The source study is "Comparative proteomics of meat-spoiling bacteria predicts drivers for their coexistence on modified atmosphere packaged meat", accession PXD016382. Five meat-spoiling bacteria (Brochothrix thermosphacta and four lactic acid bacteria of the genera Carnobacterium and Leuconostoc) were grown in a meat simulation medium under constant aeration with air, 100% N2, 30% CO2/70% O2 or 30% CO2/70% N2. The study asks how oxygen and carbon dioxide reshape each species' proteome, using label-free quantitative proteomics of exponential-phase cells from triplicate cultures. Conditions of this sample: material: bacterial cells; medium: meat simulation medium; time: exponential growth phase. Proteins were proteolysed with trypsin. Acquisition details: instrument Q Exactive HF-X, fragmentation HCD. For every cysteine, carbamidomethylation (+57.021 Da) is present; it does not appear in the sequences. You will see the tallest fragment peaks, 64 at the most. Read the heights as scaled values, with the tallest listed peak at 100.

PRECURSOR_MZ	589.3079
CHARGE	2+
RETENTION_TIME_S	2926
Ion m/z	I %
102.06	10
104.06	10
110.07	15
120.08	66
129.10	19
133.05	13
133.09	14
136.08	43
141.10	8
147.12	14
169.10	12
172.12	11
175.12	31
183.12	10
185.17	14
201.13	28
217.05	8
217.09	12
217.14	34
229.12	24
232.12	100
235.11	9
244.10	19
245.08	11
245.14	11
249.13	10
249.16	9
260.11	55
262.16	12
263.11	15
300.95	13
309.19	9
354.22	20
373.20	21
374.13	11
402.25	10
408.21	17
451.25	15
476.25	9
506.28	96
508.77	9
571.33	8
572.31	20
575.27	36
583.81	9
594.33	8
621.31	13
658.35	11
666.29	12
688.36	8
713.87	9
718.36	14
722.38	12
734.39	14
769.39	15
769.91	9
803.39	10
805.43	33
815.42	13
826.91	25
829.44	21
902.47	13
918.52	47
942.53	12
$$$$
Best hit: CVLALDPAYR
Reliability: 0.90
PTMs: only the fixed ones | Formula: C52H84N14O15S | Calculated monoisotopic mass: 1176.5961 Da | Cleavages seen: 6 of 9 | Protein match: RNA helicase transcriptional accessory protein (tex, A0A1D2LP95) | Taxon: Brochothrix thermosphacta
Annotated peaks: 175.12 [y1]; 506.28 [y4]; 621.31 [y5]; 734.39 [y6]; 805.43 [y7]; 918.52 [y8]; 260.11 [b2]; 373.20 [b3]; 451.25 [y8-NH3++]; 133.05 [a1]; 232.12 [a2]; 136.08 [imm Y]